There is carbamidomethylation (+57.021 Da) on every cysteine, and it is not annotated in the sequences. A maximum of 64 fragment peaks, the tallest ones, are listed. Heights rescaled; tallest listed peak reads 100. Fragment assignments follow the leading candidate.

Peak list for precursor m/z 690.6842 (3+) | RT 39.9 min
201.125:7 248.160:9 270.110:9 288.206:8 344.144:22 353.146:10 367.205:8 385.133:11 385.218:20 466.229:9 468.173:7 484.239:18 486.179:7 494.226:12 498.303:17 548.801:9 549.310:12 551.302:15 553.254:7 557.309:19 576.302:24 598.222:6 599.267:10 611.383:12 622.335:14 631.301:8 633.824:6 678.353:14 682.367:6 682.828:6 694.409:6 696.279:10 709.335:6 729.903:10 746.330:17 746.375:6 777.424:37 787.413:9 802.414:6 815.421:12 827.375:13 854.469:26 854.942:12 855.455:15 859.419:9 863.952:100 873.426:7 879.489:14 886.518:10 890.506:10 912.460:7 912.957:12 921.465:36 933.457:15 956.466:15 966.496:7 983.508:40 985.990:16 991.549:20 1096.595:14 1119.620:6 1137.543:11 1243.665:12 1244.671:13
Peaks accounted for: y15(2+) at 863.95 | y8 at 983.51 | y16(2+) at 921.47 | y7 at 854.47 | y15(3+) at 576.30 | b3 at 344.14 | y3 at 385.22 | int PGDTL at 484.24 | y4 at 498.30 | y17(2+) at 985.99 | y10(2+) at 622.34 | y9 at 1096.60 | y10 M+1 at 1244.67 | b8 at 827.38 | y10 at 1243.67 | y14(2+) at 815.42 | y16-17(2+) at 912.96 | y15-18(2+) at 854.94 | y5 at 611.38 | int DPGD at 385.13 | b7-18 at 696.28 | int DPG at 270.11 | y9(2+) at 548.80 | y2 at 248.16 | y3-18 at 367.21 | a2 at 201.13 | y16-18(2+) at 912.46
Leading candidate: VEDPGDTLFLEDQLIHTK, secure
Modifications: none | Calculated mass: 2069.0317 Da | Mass error: -0.4 ppm | Intensity explained: 56% | Backbone bonds with an ion: 12 of 17 | Protein: DNA-directed RNA polymerase subunit beta' (rpoC, A0A444W0W1)

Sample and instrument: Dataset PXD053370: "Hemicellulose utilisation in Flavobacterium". The sample under study is from Flavobacterium sp. F52. The enzyme used for digestion was trypsin. Recorded on Orbitrap Fusion.